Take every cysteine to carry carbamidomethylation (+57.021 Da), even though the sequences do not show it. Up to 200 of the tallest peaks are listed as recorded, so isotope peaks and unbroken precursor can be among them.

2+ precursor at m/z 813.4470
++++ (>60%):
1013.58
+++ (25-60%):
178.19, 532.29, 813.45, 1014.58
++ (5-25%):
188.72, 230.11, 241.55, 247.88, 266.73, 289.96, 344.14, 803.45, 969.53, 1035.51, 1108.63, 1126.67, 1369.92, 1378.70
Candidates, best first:
  VGLDDLPLTAVPPYR, 0.90
Modified residues: none
Monoisotopic mass: 1624.8825 Da
Protein: Tetratricopeptide repeat protein 7B (TTC7B, Q86TV6)
Residues: 123-137
Taxon: Homo sapiens
Observed mass: 1624.879 Da
Residues the ladder does not order: V1-D5, P7-L8, T9-V11, P12-R15
Ion assignments: 532.29 -> y4, 803.45 -> y7 +TAV, 1013.58 -> y9 +PL, 1126.67 -> y10 +L, 813.45 -> precursor^2, 344.14 -> int(LDD), 1014.58 -> y9+i

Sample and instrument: Taxon: Homo sapiens. Conditions of this sample: material: retinal pigment epithelium, organelle-enriched fraction; clinical group: no AMD (Minnesota Grading System stage 1). Digestion enzyme: trypsin. Instrument = Orbitrap Fusion Lumos.